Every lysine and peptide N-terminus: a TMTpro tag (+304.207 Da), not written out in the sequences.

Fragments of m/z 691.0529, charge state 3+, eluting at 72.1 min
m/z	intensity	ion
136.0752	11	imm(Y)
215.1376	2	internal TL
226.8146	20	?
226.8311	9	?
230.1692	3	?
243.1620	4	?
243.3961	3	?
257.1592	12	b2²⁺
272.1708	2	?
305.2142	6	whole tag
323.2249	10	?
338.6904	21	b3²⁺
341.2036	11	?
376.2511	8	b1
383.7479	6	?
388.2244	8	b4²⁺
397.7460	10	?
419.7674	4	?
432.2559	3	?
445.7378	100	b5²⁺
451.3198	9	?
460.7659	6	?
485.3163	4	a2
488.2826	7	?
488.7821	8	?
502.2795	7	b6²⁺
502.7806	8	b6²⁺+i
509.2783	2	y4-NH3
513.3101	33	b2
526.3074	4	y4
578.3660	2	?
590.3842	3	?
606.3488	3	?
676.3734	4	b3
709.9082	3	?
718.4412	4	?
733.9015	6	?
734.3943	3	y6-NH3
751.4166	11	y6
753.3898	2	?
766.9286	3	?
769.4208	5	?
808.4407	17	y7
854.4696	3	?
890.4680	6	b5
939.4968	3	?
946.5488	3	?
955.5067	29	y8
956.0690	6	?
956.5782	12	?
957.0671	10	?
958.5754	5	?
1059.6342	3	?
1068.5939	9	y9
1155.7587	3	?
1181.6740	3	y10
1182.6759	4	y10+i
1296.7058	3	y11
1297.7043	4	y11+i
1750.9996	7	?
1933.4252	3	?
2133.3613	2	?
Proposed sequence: AHYVDIIFGPQTLHR (0.99)
Elemental formula: C90[13C]7H148N24[15N]2O24; Monoisotopic mass: 2070.1335 Da; Intensity explained: 61%; Bonds covered: 10 of 14; Neutral mass: 2070.137 Da; Order taken from the database: P10-Q11, T12-R15

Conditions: The proteins were cleaved with trypsin. Tandem mass spectra were obtained on Orbitrap Fusion Lumos.